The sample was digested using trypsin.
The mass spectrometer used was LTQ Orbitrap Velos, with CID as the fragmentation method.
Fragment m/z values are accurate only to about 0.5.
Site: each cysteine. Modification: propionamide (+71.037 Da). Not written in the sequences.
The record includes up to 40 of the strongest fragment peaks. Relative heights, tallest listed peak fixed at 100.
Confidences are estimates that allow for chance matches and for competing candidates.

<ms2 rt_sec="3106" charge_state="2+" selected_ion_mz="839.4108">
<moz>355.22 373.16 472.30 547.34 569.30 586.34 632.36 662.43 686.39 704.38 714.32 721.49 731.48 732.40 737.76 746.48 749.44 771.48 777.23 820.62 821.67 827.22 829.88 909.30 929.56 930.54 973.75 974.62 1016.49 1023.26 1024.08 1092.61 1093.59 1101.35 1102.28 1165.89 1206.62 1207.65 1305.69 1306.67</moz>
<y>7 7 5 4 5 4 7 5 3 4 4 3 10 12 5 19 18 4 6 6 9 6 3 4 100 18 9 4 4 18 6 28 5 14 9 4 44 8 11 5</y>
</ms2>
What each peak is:
* 929.56 = y9
* 1206.62 = y11
* 1092.61 = y10
* 746.48 = y13 2+
* 749.44 = b6
* 930.54 = y9 isotope
* 732.40 = b6-NH3
* 1305.69 = y12 or b12
* 731.48 = b6-H2O
* 1207.65 = y11 isotope
* 662.43 = y6
* 569.30 = b5-NH3
* 472.30 = b4
* 1093.59 = y10 isotope
* 586.34 = b5
* 1016.49 = b9
* 547.34 = y5
* 721.49 = a6
Peptide: VSWVNYPGLDSSPEK
Confidence: secure, 99%
Calculated monoisotopic mass: 1676.8046 Da
Explained intensity: 67%
Bonds covered: 6 of 14
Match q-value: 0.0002